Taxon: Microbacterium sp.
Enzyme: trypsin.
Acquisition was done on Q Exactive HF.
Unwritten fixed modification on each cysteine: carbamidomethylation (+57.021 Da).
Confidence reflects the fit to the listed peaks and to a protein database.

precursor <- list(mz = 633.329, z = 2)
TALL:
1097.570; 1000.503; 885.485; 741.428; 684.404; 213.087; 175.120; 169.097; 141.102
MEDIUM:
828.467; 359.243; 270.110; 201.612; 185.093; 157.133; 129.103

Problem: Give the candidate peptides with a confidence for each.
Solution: PAPDGSGPVELAR
Match confidence: very strong
Other contenders: none in contention

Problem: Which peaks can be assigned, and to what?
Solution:
141.102,a2
169.097,b2
175.120,y1
185.093,PD-CO internal
213.087,PD internal
270.110,PDG internal
359.243,y3
684.404,y6
741.428,y7
828.467,y8
885.485,y9
1000.503,y10
1097.570,y11

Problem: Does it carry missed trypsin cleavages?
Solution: The peptide contains none.

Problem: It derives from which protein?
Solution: Proline--tRNA ligase (proS, A0A147F6R9, Microbacterium testaceum), residues 427 to 439 (other genes whose proteins hold it: 2).

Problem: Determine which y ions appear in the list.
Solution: y1, y3, y6, y7, y8, y9, y10 and y11.

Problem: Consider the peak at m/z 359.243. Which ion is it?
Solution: The annotation at m/z 359.243 is y3, which stands for the last 3 residues (LAR), charge 1+.